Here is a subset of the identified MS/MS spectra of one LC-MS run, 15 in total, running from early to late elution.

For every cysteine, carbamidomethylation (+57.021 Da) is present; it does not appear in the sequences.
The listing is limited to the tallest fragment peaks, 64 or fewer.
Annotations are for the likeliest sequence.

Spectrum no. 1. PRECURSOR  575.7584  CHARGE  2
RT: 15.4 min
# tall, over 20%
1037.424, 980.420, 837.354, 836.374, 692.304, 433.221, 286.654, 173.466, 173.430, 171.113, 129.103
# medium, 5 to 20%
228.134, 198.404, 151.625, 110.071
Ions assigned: 171.113 (b2), 228.134 (b3), 433.221 (y4), 692.304 (y7), 980.420 (y11), 1037.424 (y12)
Top hit: IGGSGSDGSNSGR (prob. 0.90)
Theoretical neutral mass: 1149.5010 Da | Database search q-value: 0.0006 | Protein match: Protein-L-isoaspartate O-methyltransferase (Pcmt1, E0CYV0) | Location: 6-18 | Precursor neutral mass: 1149.502 Da

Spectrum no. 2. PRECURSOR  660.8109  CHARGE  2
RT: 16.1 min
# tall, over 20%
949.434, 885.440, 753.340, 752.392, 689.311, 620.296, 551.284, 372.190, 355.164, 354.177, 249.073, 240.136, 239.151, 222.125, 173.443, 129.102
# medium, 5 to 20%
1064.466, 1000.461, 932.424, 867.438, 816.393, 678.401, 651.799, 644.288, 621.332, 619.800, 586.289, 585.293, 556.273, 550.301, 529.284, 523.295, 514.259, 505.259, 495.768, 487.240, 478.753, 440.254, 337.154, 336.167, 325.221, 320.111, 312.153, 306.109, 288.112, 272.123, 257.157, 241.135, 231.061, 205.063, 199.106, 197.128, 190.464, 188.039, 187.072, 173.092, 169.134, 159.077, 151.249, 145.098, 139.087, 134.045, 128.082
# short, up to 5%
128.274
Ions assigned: 134.045 (y1), 145.098 (int TA-CO), 159.077 (int AD-CO), 169.134 (int PV-CO), 173.092 (int TA), 187.072 (int AD), 197.128 (int PV), 231.061 (y2-H2O), 239.151 (b2-H2O), 240.136 (b2-NH3), 249.073 (y2), 320.111 (y3), 354.177 (b3-H2O), 355.164 (b3-NH3), 372.190 (b3), 440.254 (int KDPV), 529.284 (int PVKGM(ox)), 550.301 (b5-H2O), 551.284 (b5-NH3), 585.293 (b11-H2O++), 678.401 (b6-H2O), 689.311 (y7-CH4SO), 885.440 (y9-CH4SO), 949.434 (y9), 1000.461 (y10-CH4SO), 1064.466 (y10)
Top hit: QKDPVKGM(ox)TADD (prob. 0.90)
Theoretical neutral mass: 1319.6027 Da | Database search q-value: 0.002 | Protein match: Phosphatidylinositol transfer protein alpha isoform (Pitpna, P53810) | Location: 260-271 | Precursor neutral mass: 1319.607 Da

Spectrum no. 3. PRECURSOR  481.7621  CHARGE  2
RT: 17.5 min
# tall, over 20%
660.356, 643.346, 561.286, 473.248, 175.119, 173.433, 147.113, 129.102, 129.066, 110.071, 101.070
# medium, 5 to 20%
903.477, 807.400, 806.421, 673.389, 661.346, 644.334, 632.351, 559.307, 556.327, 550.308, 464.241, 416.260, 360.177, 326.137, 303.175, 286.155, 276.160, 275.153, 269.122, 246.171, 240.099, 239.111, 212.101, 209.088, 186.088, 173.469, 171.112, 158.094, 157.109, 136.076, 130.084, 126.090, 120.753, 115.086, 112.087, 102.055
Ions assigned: 101.070 (imm(Q)), 112.087 (imm(R-NH3)), 136.076 (imm(Y)), 157.109 (y1-H2O), 158.094 (y1-NH3), 175.119 (y1), 286.155 (y2-NH3), 303.175 (y2), 473.248 (precursor-NH3++), 556.327 (y5), 561.286 (b5), 643.346 (y6), 660.356 (b6), 806.421 (y7)
Top hit: RYSPGVQR (prob. 0.99)
Theoretical neutral mass: 961.5094 Da | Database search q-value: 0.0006 | Protein match: Lectin, mannose-binding 2-like (Lman2l, D3Z4P2) | Location: 173-180 | Precursor neutral mass: 961.510 Da

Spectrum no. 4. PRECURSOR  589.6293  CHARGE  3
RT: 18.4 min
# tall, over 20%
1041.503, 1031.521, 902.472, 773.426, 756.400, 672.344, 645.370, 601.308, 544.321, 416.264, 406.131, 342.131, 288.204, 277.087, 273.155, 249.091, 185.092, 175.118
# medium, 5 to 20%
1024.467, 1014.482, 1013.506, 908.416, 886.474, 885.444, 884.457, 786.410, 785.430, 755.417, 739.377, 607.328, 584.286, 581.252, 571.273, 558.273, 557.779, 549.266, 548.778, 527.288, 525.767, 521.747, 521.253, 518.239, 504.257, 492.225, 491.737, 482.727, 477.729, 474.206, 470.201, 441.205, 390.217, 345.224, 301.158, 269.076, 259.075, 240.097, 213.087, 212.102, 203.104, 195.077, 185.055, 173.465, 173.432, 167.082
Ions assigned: 175.118 (y1), 301.158 (y6++), 390.217 (y4), 441.205 (b7++), 482.727 (b8-H2O++), 491.737 (b8++), 504.257 (y5), 584.286 (y6-NH3), 601.308 (y6), 607.328 (b5), 672.344 (y7), 785.430 (y8), 886.474 (y9)
Top hit: KNNIHCNTIAPNAGSR (prob. 0.99)
Theoretical neutral mass: 1765.8642 Da | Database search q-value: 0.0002 | Protein match: Peroxisomal multifunctional enzyme type 2 (Hsd17b4, P51660) | Location: 184-199 | Precursor neutral mass: 1765.866 Da
Another precursor seems to contribute: M(ox)EEQTQQIR/2 at m/z 589.78, with 277.087 (b2), 288.204 (y2), 406.131 (b3), 416.264 (y3), 544.321 (y4), 645.370 (y5), 773.426 (y6), 902.472 (y7), 1031.521 (y8)

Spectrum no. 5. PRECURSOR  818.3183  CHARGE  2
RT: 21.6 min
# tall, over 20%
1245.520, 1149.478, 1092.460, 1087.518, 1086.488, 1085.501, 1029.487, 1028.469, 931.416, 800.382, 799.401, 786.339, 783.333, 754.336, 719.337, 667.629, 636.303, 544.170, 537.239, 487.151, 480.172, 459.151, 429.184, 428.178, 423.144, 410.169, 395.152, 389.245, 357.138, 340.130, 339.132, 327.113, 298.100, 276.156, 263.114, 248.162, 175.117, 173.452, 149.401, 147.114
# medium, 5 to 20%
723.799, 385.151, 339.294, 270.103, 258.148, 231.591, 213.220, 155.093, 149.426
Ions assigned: 147.114 (y1), 248.162 (y2), 263.114 (b2-CH4SO), 327.113 (b2), 423.144 (b3-CH4SO), 459.151 (a3), 480.172 (b4-CH4SO), 487.151 (b3), 537.239 (y4), 544.170 (b4), 636.303 (y5), 723.799 (y12++), 783.333 (y6), 1085.501 (y10-CH4SO), 1092.460 (y9), 1149.478 (y10)
Top hit: (ac)-M(ox)HCGPPDM(ox)VCETK (prob. 0.99)
Theoretical neutral mass: 1634.6197 Da | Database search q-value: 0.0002 | Protein match: N-acetylaspartate synthetase (Nat8l, Q3UGX3) | Location: 1-13 | Precursor neutral mass: 1634.622 Da

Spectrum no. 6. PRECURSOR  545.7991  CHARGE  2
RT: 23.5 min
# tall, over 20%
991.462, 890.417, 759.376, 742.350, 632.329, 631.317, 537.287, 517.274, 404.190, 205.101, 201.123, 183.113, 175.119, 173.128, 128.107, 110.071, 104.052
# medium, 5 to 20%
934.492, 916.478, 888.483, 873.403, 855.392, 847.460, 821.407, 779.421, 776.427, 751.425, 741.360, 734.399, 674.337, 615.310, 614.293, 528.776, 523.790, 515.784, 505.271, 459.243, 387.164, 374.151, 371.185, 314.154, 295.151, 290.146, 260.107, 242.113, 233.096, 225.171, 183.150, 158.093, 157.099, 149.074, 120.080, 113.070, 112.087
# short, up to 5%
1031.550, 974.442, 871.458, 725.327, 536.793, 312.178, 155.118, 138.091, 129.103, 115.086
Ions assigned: 110.071 (imm(H)), 112.087 (imm(R-NH3)), 120.080 (imm(F)), 158.093 (y1-NH3), 175.119 (y1), 295.151 (y2-NH3), 312.178 (y2), 459.243 (y3), 536.793 (precursor-H2O++), 537.287 (precursor-NH3++), 674.337 (y5), 751.425 (a6), 779.421 (b6), 821.407 (y6), 888.483 (a7), 916.478 (b7), 934.492 (y7)
Top hit: RLFTNFHR (prob. 0.99)
Theoretical neutral mass: 1089.5832 Da | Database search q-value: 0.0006 | Protein match: Phosphatidylinositol transfer protein alpha isoform (Pitpna, P53810) | Location: 220-227 | Precursor neutral mass: 1089.584 Da

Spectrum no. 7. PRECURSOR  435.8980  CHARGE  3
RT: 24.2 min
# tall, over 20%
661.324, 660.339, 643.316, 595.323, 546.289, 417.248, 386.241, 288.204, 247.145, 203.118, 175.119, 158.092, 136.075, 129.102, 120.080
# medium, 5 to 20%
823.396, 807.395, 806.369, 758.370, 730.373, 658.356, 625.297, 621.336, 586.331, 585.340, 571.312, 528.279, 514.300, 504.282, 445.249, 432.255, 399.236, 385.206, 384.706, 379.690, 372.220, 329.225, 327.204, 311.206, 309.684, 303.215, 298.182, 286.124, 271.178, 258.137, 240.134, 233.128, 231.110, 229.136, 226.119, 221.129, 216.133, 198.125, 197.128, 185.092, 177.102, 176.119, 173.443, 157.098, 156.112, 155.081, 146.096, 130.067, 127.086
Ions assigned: 127.086 (int GP-CO), 136.075 (imm(Y)), 155.081 (int GP), 158.092 (y1-NH3), 175.119 (y1), 198.125 (b2-H2O), 216.133 (b2), 271.178 (y2-NH3), 288.204 (y2), 311.206 (b3-H2O), 386.241 (b4), 399.236 (y3-H2O), 417.248 (y3), 528.279 (y4-H2O), 546.289 (y4), 660.339 (y5), 806.369 (y6-NH3), 823.396 (y6)
Top hit: SKLGPYNEELR (prob. 0.98)
Theoretical neutral mass: 1304.6725 Da | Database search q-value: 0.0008 | Protein match: Tubulin-folding cofactor B (Tbcb, Q9D1E6) | Location: 128-138 | Precursor neutral mass: 1304.672 Da

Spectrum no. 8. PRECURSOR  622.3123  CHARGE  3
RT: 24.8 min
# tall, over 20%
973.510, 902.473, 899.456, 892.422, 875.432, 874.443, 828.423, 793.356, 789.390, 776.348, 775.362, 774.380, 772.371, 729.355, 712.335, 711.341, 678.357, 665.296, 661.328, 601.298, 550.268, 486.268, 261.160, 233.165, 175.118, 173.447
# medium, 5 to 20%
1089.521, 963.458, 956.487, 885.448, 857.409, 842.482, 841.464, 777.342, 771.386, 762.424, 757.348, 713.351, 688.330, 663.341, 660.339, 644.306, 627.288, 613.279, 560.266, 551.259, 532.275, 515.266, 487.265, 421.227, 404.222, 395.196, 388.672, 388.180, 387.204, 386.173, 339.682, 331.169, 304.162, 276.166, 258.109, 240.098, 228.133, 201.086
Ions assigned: 175.118 (y1), 228.133 (int VQ), 240.098 (int QE-H2O), 258.109 (int QE), 276.166 (b2), 331.169 (b5++), 387.204 (b3-NH3), 388.180 (y6-H2O++), 388.672 (y6-NH3++), 395.196 (b6++), 404.222 (b3), 421.227 (y3), 486.268 (y4-CH4SO), 487.265 (b8++), 515.266 (b4-NH3), 550.268 (y4), 601.298 (y5-CH4SO), 644.306 (b5-NH3), 661.328 (b5), 665.296 (y5), 729.355 (y6-CH4SO), 771.386 (b6-H2O), 772.371 (b6-NH3), 789.390 (b6), 793.356 (y6), 828.423 (y7-CH4SO), 885.448 (b7-NH3), 892.422 (y7), 899.456 (y8-CH4SO), 902.473 (b7), 956.487 (b8-NH3), 963.458 (y8), 973.510 (b8)
Top hit: KFQQEQLAVQDEM(ox)VR (prob. 0.99)
Theoretical neutral mass: 1863.9149 Da | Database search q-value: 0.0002 | Protein match: MICOS complex subunit Mic25 (Chchd6, Q91VN4) | Location: 127-141 | Precursor neutral mass: 1863.915 Da

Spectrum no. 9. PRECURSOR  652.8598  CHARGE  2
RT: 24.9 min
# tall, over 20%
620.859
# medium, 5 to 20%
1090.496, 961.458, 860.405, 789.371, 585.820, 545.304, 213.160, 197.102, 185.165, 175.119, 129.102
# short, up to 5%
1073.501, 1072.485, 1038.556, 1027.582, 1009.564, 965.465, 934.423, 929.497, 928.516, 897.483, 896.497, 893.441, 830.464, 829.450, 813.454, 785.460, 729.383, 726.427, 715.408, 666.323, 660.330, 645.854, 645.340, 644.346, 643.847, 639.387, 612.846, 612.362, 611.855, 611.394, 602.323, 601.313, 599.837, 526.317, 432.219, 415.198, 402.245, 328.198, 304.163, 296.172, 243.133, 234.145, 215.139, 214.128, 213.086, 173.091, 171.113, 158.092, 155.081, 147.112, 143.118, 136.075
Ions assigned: 158.092 (y1-NH3), 175.119 (y1), 197.102 (b2-NH3), 214.128 (b2), 296.172 (b3-NH3), 328.198 (y3-NH3), 526.317 (b5), 602.323 (y6-CH4SO), 611.394 (a6), 620.859 (precursor-CH4SO++), 639.387 (b6), 643.847 (precursor-H2O++), 644.346 (precursor-NH3++), 666.323 (y6), 715.408 (y7-CH4SO), 726.427 (b7), 785.460 (a8), 813.454 (b8), 829.450 (y8-CH4SO), 893.441 (y8), 896.497 (b9-CH4SO), 928.516 (y9-CH4SO), 1027.582 (y10-CH4SO)
Top hit: GRVVNISSM(ox)LGR (prob. 0.90)
Theoretical neutral mass: 1303.7031 Da | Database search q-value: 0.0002 | Protein match: D-beta-hydroxybutyrate dehydrogenase, mitochondrial (Bdh1, Q80XN0) | Location: 188-199 | Precursor neutral mass: 1303.705 Da

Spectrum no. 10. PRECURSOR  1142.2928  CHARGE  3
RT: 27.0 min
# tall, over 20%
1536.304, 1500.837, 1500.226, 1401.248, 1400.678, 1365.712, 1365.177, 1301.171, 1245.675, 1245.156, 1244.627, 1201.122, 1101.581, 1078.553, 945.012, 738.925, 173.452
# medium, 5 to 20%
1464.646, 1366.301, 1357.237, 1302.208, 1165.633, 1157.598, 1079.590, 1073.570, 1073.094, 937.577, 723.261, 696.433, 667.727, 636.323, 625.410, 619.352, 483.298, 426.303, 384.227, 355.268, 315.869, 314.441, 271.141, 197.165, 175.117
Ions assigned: 175.117 (y1), 355.268 (b3), 426.303 (b4), 619.352 (y11++), 625.410 (b6), 696.433 (b7), 738.925 (y14++), 937.577 (b9), 945.012 (y18++), 1073.094 (y21++), 1101.581 (y22++), 1165.633 (y23++), 1201.122 (y24++), 1244.627 (y25++), 1301.171 (y26++)
Top hit: KILAAQAQLSAQGGAQPSVEAPAPPRPTATQLTR (prob. 0.90)
Theoretical neutral mass: 3423.8586 Da | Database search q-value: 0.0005 | Protein match: Mitochondrial glutamate carrier 1 (Slc25a22, Q9D6M3) | Location: 142-175 | Precursor neutral mass: 3423.857 Da

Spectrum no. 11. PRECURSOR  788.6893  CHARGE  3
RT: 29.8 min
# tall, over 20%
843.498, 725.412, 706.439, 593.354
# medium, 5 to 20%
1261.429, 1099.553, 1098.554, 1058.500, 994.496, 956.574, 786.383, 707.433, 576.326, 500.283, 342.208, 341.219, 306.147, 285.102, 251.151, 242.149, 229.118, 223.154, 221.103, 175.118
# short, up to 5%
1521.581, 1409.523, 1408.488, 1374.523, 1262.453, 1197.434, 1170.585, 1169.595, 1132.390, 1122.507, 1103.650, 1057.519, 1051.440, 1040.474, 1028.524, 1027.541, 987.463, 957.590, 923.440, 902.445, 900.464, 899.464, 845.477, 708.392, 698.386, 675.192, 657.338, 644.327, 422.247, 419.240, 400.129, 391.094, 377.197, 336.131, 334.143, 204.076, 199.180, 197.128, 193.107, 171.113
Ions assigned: 175.118 (y1), 221.103 (b2-CH4SO), 285.102 (b2), 336.131 (b3-CH4SO), 391.094 (int DCD), 400.129 (b3), 419.240 (int HLPA), 422.247 (y7++), 576.326 (y5-NH3), 593.354 (y5), 675.192 (b5), 706.439 (y6), 843.498 (y7), 956.574 (y8), 1040.474 (y17++), 1103.650 (y9), 1261.429 (b10), 1408.488 (b11), 1521.581 (b12)
Top hit: M(ox)HDCDINDDEFLHLPAHLR (prob. 0.99)
Theoretical neutral mass: 2363.0423 Da | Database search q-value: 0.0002 | Protein match: Mitochondrial import inner membrane translocase subunit Tim29 (Timm29, Q8BGX2) | Location: 185-203 | Precursor neutral mass: 2363.046 Da

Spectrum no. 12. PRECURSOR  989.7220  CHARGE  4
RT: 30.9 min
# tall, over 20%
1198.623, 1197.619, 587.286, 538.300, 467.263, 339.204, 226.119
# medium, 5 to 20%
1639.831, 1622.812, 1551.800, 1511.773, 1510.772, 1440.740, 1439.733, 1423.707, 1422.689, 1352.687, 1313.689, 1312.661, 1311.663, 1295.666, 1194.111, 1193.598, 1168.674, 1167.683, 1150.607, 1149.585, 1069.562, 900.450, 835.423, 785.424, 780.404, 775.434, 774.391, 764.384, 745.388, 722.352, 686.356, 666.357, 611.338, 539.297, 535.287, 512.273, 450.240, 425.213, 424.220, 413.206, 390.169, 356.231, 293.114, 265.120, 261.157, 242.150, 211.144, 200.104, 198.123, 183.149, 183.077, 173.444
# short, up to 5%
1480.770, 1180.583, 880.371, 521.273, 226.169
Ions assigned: 265.120 (a2), 293.114 (b2), 390.169 (b3), 535.287 (y9++), 745.388 (y6), 1069.562 (y9), 1180.583 (y10-H2O), 1193.598 (y22++), 1198.623 (y10), 1295.666 (y11), 1352.687 (y12), 1551.800 (y14)
Top hit: YEPIPFSASM(ox)NESTPTGITDHIAQGPEPNLEESPKR (prob. 0.90)
Theoretical neutral mass: 3954.8582 Da | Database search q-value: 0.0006 | Protein match: OCIA domain-containing protein 1 (Ociad1, Q9CRD0) | Location: 161-196 | Precursor neutral mass: 3954.859 Da

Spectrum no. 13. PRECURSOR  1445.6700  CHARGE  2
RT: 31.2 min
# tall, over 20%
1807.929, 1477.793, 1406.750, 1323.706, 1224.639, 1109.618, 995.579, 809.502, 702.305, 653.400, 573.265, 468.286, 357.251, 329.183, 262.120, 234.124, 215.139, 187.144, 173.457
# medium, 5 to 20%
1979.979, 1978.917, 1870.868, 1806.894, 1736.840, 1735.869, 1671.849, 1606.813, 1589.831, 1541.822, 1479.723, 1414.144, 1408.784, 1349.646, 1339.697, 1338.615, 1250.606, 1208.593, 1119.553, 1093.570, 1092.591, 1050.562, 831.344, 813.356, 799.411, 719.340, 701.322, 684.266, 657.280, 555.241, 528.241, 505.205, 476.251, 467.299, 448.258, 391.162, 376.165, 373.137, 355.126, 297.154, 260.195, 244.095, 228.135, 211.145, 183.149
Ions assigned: 183.149 (int PL-CO), 187.144 (a2), 211.145 (int PL), 215.139 (b2), 228.135 (int LN), 234.124 (int NF-CO), 244.095 (int NE), 260.195 (y2), 262.120 (int NF), 297.154 (int PAQ), 329.183 (b3), 355.126 (int NEE-H2O), 357.251 (y3), 373.137 (int NEE), 376.165 (int NFN), 391.162 (int FNE), 448.258 (a4), 467.299 (y4-H2O), 468.286 (y4-NH3), 476.251 (b4), 505.205 (int NFNE), 573.265 (b5-NH3), 653.400 (y6), 701.322 (b6-H2O), 702.305 (b6-NH3), 719.340 (b6), 809.502 (y7), 831.344 (b7-NH3), 995.579 (y8), 1092.591 (y9-NH3), 1109.618 (y9), 1224.639 (y10), 1323.706 (y11), 1338.615 (y23++), 1406.750 (y12-CH4SO), 1477.793 (y13-CH4SO), 1735.869 (y15-CH4SO)
Top hit: TLNFNEEGDAEEAM(ox)VDNWRPAQPLK (prob. 0.99)
Theoretical neutral mass: 2889.3239 Da | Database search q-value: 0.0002 | Protein match: Carbonic anhydrase 2 (Ca2, P00920) | Location: 227-251 | Precursor neutral mass: 2889.325 Da

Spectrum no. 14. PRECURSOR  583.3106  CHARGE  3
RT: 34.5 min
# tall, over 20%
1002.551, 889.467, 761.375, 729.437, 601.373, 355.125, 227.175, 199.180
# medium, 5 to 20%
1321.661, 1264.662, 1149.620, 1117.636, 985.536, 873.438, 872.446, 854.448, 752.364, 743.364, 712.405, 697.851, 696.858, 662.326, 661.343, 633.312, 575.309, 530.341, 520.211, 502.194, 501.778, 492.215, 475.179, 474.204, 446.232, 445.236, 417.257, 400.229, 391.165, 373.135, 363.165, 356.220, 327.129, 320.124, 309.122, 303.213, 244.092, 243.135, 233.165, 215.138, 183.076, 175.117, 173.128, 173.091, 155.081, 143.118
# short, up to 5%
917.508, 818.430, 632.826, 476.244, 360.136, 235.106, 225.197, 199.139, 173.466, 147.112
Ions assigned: 147.112 (y1), 199.180 (a2), 215.138 (int LE-CO), 227.175 (b2), 243.135 (int LE), 244.092 (int AGD), 303.213 (y2), 320.124 (int GDF), 356.220 (b3), 360.136 (int CQA), 373.135 (int EAGD), 400.229 (y3-NH3), 417.257 (y3), 445.236 (y7++), 501.778 (y8++), 530.341 (y4), 575.309 (y9++), 601.373 (y5), 632.826 (y10++), 661.343 (y11++), 696.858 (y12++), 712.405 (y6-NH3), 729.437 (y6), 752.364 (y13-H2O++), 761.375 (y13++), 872.446 (y7-NH3), 889.467 (y7), 985.536 (y8-NH3), 1002.551 (y8), 1149.620 (y9), 1264.662 (y10), 1321.661 (y11)
Top hit: LLEAGDFICQALNRK (prob. 0.99)
Theoretical neutral mass: 1746.9087 Da | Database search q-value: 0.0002 | Protein match: Hydroxymethylglutaryl-CoA lyase, mitochondrial (Hmgcl, P38060) | Location: 299-313 | Precursor neutral mass: 1746.910 Da

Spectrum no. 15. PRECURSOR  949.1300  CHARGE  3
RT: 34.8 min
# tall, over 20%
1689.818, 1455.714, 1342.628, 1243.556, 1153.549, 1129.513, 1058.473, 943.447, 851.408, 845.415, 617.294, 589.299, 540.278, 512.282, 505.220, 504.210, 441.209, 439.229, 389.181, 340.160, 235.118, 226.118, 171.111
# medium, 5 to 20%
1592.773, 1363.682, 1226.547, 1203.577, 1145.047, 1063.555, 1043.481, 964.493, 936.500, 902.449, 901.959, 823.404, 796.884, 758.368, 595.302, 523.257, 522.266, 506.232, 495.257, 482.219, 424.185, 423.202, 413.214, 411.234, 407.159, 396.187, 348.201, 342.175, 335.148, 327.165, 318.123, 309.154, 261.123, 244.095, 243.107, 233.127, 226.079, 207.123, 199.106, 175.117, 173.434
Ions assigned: 171.111 (a2), 175.117 (y1), 199.106 (b2), 207.123 (int PH-CO), 226.118 (int PQ), 233.127 (int PY-CO), 235.118 (int PH), 243.107 (int QN), 244.095 (int QD), 261.123 (int PY), 309.154 (b3-H2O), 318.123 (y2-NH3), 327.165 (b3), 335.148 (y2), 340.160 (int PQN), 342.175 (int QNV), 348.201 (int LPH), 389.181 (int PYQ), 407.159 (int YQD), 413.214 (a4), 423.202 (b4-H2O), 424.185 (b4-NH3), 439.229 (int PQNV), 441.209 (b4), 482.219 (y3), 504.210 (int PYQD), 512.282 (a5), 522.266 (b5-H2O), 523.257 (b5-NH3), 540.278 (b5), 595.302 (y4), 617.294 (int PYQDL), 758.368 (y5), 796.884 (y13++), 845.415 (y14++), 901.959 (y15++), 943.447 (y7), 1043.481 (b9), 1058.473 (y8), 1129.513 (y9), 1145.047 (y19-NH3++), 1153.549 (y19++), 1243.556 (y10), 1342.628 (y11), 1363.682 (y23-H2O++), 1455.714 (y12), 1592.773 (y13), 1689.818 (y14)
Top hit: TPQNVPYQDLPHLVNADGQYLFCR (prob. 0.99)
Theoretical neutral mass: 2844.3653 Da | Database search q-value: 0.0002 | Protein match: Monoglyceride lipase (Mgll, O35678) | Location: 10-33 | Precursor neutral mass: 2844.368 Da

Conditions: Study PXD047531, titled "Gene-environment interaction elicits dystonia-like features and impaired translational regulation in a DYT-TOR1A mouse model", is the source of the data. This one is from Mus musculus. Proteolytic enzyme: trypsin. The mass spectrometer used was Orbitrap Fusion, with HCD as the fragmentation method.